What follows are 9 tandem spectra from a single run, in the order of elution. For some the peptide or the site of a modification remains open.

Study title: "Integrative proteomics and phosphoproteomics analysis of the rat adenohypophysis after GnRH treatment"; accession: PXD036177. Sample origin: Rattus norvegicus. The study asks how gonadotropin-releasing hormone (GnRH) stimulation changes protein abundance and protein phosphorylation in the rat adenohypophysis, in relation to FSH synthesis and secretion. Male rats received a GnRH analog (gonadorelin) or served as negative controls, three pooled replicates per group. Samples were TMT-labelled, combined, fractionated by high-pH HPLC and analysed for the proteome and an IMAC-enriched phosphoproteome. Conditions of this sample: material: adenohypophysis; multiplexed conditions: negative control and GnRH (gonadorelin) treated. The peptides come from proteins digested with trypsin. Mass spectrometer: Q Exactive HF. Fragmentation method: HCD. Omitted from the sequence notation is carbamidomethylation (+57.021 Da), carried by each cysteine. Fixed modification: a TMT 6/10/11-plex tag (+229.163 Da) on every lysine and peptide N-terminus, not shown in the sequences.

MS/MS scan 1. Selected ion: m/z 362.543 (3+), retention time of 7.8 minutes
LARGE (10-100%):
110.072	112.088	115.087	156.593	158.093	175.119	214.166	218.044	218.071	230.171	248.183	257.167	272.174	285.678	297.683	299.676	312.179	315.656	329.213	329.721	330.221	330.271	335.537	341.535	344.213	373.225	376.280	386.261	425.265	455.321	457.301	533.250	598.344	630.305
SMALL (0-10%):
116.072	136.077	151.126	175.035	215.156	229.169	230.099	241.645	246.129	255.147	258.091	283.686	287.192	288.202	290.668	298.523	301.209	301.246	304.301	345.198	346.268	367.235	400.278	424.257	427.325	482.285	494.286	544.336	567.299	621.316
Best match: unidentified

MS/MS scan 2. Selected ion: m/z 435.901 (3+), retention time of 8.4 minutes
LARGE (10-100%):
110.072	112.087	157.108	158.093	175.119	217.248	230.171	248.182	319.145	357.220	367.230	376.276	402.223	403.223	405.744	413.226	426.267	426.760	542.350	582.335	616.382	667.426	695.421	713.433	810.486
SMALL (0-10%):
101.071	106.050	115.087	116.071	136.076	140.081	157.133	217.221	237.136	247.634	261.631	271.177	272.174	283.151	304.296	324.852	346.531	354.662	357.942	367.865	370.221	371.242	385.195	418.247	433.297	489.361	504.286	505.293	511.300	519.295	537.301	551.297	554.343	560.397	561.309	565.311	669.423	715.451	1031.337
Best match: no reliable match

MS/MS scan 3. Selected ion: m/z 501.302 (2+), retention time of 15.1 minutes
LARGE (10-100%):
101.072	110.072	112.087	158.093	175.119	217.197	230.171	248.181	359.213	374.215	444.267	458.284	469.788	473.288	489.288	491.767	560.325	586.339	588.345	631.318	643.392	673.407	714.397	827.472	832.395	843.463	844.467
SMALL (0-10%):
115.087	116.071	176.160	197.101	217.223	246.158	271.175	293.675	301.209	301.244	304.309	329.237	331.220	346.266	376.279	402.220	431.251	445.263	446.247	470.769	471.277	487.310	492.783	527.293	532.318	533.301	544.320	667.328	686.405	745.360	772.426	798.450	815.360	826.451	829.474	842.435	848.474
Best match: EVANAIR
Estimated confidence: 0.75
Other candidates: another sequence or form (prob. 0.25)
Explained peaks: 112.087 immonium R-NH3 | 158.093 y1-NH3+ | 175.119 y1+ | 230.171 cleaved tag | 271.175 y2-NH3+ | 331.220 a1+ | 359.213 b1+ | 458.284 b2+ | 473.288 y4+ | 492.783 precursor-NH3++ | 527.293 y5-NH3+ | 544.320 y5+ | 643.392 y6+ | 686.405 a5+ | 714.397 b5+ | 827.472 b6+

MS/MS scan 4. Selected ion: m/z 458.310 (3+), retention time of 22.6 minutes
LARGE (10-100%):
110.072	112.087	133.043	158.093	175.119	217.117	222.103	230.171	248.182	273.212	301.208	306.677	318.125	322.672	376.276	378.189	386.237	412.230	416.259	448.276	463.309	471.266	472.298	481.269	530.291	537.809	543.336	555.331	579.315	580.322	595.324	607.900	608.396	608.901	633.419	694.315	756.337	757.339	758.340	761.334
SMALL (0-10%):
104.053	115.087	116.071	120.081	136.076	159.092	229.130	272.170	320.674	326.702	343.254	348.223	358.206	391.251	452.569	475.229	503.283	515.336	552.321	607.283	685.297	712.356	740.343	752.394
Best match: unknown

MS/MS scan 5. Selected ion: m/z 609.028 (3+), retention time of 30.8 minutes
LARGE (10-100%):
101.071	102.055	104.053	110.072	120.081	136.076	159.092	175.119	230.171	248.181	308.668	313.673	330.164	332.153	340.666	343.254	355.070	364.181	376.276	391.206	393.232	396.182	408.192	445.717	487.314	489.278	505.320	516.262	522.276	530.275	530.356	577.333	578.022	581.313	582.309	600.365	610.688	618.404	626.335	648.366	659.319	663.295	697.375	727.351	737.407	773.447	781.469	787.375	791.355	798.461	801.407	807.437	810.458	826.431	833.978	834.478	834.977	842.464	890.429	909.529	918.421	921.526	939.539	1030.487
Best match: unidentified

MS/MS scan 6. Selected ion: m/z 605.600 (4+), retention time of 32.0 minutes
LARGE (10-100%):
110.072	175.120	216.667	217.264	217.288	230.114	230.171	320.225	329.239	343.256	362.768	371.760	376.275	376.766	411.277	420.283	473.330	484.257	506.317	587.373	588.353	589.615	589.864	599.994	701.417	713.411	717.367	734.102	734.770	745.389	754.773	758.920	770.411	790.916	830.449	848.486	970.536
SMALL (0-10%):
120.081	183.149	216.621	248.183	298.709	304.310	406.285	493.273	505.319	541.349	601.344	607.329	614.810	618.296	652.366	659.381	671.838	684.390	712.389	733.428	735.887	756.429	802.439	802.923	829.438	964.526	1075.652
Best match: not identified

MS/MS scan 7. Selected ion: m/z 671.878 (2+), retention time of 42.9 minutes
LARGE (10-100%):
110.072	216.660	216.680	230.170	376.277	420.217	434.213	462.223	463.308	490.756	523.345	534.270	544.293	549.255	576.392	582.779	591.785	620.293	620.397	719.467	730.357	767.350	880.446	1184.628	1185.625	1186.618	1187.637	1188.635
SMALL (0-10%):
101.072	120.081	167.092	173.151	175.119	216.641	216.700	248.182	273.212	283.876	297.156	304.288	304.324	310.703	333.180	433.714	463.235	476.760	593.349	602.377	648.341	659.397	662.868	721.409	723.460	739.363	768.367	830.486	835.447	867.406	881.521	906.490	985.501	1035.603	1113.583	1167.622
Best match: CETFLSK
Estimated confidence: 0.50
Other candidates: another sequence or form (prob. 0.50)
Explained peaks: 120.081 immonium F | 230.170 cleaved tag | 376.277 y1+ | 463.308 y2+ | 576.392 y3+ | 620.293 b3+ | 662.868 precursor-H2O++ | 723.460 y4+ | 880.446 b5+
Another precursor seems to contribute: AQDEGHLSDIVPFK/3 at m/z 672.04, with 523.345 y2+ | 544.293 b3+ | 620.397 y3+ | 719.467 y4+ | 730.357 b5+

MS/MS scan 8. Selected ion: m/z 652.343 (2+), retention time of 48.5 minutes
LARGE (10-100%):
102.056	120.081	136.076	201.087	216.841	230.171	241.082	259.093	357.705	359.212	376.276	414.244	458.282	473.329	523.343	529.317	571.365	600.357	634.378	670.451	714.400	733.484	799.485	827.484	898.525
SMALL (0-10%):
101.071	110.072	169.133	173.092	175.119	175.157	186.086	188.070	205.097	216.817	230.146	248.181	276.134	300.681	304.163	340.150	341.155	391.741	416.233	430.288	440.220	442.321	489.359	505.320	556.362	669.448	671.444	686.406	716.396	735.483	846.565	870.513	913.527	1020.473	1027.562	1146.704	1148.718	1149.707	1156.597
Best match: unassigned

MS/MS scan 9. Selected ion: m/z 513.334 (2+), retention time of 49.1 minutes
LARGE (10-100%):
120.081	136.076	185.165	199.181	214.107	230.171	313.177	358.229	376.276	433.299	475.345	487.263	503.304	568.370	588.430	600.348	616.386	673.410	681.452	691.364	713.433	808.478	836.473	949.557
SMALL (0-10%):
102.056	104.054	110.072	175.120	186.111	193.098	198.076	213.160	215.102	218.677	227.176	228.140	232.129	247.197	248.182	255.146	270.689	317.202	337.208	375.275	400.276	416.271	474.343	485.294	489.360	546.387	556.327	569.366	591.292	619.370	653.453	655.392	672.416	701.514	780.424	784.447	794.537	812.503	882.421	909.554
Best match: QPLLLNV
Estimated confidence: 0.45
Other candidates: another sequence or form (prob. 0.55)
Explained peaks: 215.102 y2-NH3+ | 230.171 cleaved tag | 232.129 y2+ | 358.229 b1+ | 568.370 b3+ | 653.453 a4+ | 681.452 b4+ | 794.537 b5+
Another precursor seems to contribute: SVSIGYLLVK/3 at m/z 513.00, with 376.276 y1+ | 416.271 b2+ | 475.345 y2+ | 503.304 b3+ | 588.430 y3+ | 616.386 b4+ | 673.410 b5+ | 701.514 y4+ | 836.473 b6+ | 949.557 b7+